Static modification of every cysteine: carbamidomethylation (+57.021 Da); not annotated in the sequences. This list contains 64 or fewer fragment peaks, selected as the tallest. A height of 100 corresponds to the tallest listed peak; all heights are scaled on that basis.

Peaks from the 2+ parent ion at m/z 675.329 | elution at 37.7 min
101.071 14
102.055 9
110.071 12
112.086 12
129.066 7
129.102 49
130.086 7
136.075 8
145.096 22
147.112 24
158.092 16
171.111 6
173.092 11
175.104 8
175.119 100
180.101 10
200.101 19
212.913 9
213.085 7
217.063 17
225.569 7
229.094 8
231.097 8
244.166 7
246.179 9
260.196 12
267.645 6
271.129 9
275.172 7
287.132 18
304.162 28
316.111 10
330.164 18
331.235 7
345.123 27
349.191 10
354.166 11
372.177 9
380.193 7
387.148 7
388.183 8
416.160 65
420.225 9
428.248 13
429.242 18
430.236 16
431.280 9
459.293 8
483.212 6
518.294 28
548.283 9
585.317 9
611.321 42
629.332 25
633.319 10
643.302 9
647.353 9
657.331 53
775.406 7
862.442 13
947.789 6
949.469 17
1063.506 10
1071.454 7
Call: TANNSSQVQAAMK
Assignment confidence: 99%
Modifications: none
Molecular formula: C53H92N18O21S
Theoretical neutral mass: 1348.6405 Da
Backbone bonds with an ion: 10 of 12
Cleavage: one end was not made by the enzyme
Fragment assignments:
mz,ion
101.07,imm(Q)
129.10,y1-18
130.09,y1-17
145.10,a2
147.11,y1
173.09,b2
287.13,b3
349.19,y3
420.23,y4
548.28,y5
647.35,y6
775.41,y7
862.44,y8
949.47,y9
1063.51,y10

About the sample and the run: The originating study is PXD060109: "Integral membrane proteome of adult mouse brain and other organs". Sample origin: Mus musculus. Sample details: genotype: wild type; material: spleen; extract: integral membrane fraction (carbonate-extracted); time: adult. Protein cleavage by trypsin.